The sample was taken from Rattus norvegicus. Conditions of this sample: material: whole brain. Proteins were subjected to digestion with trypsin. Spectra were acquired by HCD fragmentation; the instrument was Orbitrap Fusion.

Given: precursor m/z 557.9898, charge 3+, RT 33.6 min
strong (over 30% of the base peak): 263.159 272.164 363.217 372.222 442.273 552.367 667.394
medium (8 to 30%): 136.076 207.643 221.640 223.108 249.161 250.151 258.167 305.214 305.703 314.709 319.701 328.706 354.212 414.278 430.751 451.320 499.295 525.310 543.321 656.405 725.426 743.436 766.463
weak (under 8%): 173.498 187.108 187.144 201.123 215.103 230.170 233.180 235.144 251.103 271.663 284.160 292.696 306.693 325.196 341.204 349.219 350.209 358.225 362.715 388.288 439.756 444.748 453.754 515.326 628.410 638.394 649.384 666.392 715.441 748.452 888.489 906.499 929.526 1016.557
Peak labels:
y1 +K(tmtpro)	451.320
y2 +T	552.367
y3 +D	667.394
y4 +V	766.463
y5 +Y	929.526
y6 +S	1016.557
b1 +(tmtpro)-H	442.273
b1²⁺	221.640
b2 +T	543.321
b2²⁺	272.164
b3 +L	656.405
b3²⁺	328.706
b4 +S	743.436
b4²⁺	372.222
b5 +Y	906.499
b5²⁺	453.754
y3-H2O	649.384
y3-H2O²⁺	325.196
y4-H2O	748.452
b2-H2O	525.310
b2-H2O²⁺	263.159
b3-H2O	638.394
b3-H2O²⁺	319.701
b4-H2O	725.426
b4-H2O²⁺	363.217
b5-H2O	888.489
b5-H2O²⁺	444.748
a1	414.278
a2	515.326
a3	628.410
a4	715.441
VD-CO internal	187.108
LS internal	201.123
VD internal	215.103
SY-CO internal	223.108
SY internal	251.103
Imm-Y	136.076
tag ion	305.214
Best candidate: (tmtpro)-HTLSYVDTK(tmtpro), probability 0.99
Modified residues: a TMTpro tag on the N-terminus and a TMTpro tag on K9; Error: -0.8 ppm; Matched intensity: 76%; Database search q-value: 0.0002; Stretches of unproven order: none